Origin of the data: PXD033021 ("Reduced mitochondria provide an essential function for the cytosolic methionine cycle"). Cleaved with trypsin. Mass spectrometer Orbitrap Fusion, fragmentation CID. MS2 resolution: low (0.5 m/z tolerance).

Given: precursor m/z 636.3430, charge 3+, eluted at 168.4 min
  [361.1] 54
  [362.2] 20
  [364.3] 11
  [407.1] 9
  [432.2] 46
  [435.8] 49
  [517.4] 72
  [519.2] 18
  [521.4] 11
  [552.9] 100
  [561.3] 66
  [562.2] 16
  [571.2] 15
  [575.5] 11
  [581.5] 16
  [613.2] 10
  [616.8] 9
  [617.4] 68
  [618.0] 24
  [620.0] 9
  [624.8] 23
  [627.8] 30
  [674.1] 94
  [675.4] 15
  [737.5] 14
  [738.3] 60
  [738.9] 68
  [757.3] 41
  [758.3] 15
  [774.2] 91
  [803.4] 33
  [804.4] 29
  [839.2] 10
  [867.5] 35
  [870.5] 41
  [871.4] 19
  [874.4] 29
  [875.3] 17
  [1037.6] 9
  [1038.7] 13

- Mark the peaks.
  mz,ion
552.9,b8^2
674.1,b10^2
774.2,b12^2
517.4,b7^2
617.4,b9^2
561.3,y4
738.3,b11^2
361.1,y2
432.2,y3
757.3,b5
870.5,b6
803.4,y6
874.4,y7
871.4,b6 iso1
519.2,y8^2
875.3,y7 iso1
562.2,y4 iso1
758.3,b5 iso1
737.5,y12-18^2
1037.6,y8

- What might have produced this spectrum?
  1) [TMT6plex]-ADIDILYAELEAWR - very strong, 99%

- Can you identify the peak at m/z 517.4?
  m/z: 517.4 | Ion: b7^2 | Description: the first 7 residues (ADIDILY), charge 2+

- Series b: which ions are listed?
  b5, b6, b7, b8, b9, b10, b11 and b12.